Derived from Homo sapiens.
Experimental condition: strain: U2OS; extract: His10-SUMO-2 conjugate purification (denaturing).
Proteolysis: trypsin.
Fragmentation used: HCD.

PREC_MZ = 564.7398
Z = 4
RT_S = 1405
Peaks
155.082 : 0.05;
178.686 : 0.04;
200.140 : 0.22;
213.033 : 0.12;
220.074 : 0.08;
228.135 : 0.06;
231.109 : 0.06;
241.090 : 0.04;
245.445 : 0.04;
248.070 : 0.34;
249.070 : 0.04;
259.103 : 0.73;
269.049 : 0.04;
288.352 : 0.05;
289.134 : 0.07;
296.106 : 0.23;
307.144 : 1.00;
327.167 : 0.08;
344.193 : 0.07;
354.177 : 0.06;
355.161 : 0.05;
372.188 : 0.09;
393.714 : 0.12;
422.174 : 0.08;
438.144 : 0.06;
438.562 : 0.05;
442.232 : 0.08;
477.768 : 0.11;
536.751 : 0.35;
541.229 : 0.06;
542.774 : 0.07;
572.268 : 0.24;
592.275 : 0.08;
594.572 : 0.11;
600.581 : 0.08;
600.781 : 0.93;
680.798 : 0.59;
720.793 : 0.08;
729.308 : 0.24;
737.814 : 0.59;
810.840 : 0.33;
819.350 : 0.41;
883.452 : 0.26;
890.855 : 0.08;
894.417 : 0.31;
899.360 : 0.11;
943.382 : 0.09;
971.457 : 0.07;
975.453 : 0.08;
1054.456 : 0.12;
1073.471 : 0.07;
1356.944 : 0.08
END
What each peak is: 200.140 internal NL-28; 220.074 internal SC[Carbamidomethyl]-28; 228.135 internal NL; 231.109 a3; 241.090 b3-18; 248.070 internal SC[Carbamidomethyl]; 259.103 b3; 289.134 y2-18; 307.144 y2; 344.193 a4; 354.177 b4-18; 355.161 b4-17; 372.188 b4; 422.174 y3; 438.144 internal C[Carbamidomethyl]YN; 536.751 y9(2+); 572.268 y10(2+); 592.275 y11-17(2+); 600.781 y11(2+); 680.798 y12(2+); 729.308 y13-17(2+); 737.814 y13(2+); 810.840 y14-17(2+); 819.350 y14(2+); 890.855 y15-17(2+); 899.360 y15(2+); 971.457 y8
Best candidate: SGNLSC[Carbamidomethyl]YNC[Carbamidomethyl]GATGHRAQDC[Carbamidomethyl]K (99%)
Monoisotopic mass: 2254.9266 Da
Intensity explained: 74%
Measured neutral mass: 2254.930 Da
Order taken from the database: S1-N3, G13-Q17, C19-K20